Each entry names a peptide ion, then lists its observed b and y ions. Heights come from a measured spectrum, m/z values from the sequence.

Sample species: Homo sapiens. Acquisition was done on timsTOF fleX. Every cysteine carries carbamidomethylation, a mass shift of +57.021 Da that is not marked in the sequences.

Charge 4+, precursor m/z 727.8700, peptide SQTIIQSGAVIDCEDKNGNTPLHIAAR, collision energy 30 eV
317.146	691	b3
389.240	610	y7^2+
430.230	369	b4
525.296	67	y10^2+
543.314	80	b5
671.372	610	b6
873.422	60	b16^2+
878.521	442	y8
905.929	610	y16^2+
962.471	999	y17^2+
1076.034	597	y20^2+
1163.628	429	y11
1183.579	402	y22^2+

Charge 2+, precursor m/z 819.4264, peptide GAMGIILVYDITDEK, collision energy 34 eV
276.155	859	y2
317.128	581	b4
492.230	685	y4
543.296	337	b6
656.380	848	b7
720.341	581	y6
755.448	953	b8
883.404	511	y7
918.512	534	b9
982.473	999	y8
1095.557	337	y9
1208.641	488	y10
1321.725	279	y11
1378.746	116	y12

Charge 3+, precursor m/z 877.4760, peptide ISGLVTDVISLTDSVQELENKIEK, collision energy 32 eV
371.229	269	b4
470.297	999	b5
571.345	209	b6
631.377	340	y5
658.856	362	y11^2+
686.372	236	b7
766.894	478	y13^2+
785.440	406	b8
866.952	472	y15^2+
898.524	225	b9
973.028	642	y17^2+
1030.542	445	y18^2+
1081.065	593	y19^2+
1130.600	604	y20^2+
1130.605	236	y9
1215.652	214	y22^2+
1259.168	170	y23^2+